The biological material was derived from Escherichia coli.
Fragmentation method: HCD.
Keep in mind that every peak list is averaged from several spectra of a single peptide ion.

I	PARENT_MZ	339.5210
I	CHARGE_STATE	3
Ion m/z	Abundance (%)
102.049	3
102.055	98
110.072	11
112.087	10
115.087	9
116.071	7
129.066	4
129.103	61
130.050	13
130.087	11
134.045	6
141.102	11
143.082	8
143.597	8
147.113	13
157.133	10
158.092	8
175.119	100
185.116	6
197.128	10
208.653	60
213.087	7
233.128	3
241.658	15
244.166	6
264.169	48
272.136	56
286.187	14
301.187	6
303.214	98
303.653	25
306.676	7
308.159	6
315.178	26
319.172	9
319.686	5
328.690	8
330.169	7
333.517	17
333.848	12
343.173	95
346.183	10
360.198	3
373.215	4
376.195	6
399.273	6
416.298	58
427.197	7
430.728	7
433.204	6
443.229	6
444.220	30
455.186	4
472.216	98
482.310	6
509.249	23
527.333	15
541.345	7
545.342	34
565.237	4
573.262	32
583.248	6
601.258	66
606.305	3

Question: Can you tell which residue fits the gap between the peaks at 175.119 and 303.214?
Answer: The peaks are 128.095 apart, matching lysine (K) with residue mass 128.095.

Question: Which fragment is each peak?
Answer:
ion	m/z
y1 +R	175.119
y2 +K	303.214
y3 +L	416.298
y3^2+	208.653
y4 +E	545.342
y6^2+ +AE	373.215
y7^2+ +D	430.728
b2 +RD	272.136
b3 +A	343.173
b4 +E	472.216
b5 +E	601.258
y1-17	158.092
y2-17	286.187
y2-17^2+	143.597
y3-17	399.273
y4-18	527.333
y4-18^2+	264.169
y5-18^2+	328.690
b4-17	455.186
b5-18	583.248
a3	315.178
a4	444.220
a5	573.262
parent-18^3+	333.517
parent-17^3+	333.848
immonium E	102.055
immonium R-17	112.087

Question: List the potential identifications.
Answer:
1) RDAEELKR: 99%

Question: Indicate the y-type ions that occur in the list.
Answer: y1, y2, y3, y4, y6 and y7.

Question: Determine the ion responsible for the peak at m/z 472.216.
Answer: m/z 472.216: b4, the first 4 residues (RDAE), charge 1+.

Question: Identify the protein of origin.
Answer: Dual-action ribosomal maturation protein DarP (darP, P0A8X0), residues 34 to 41.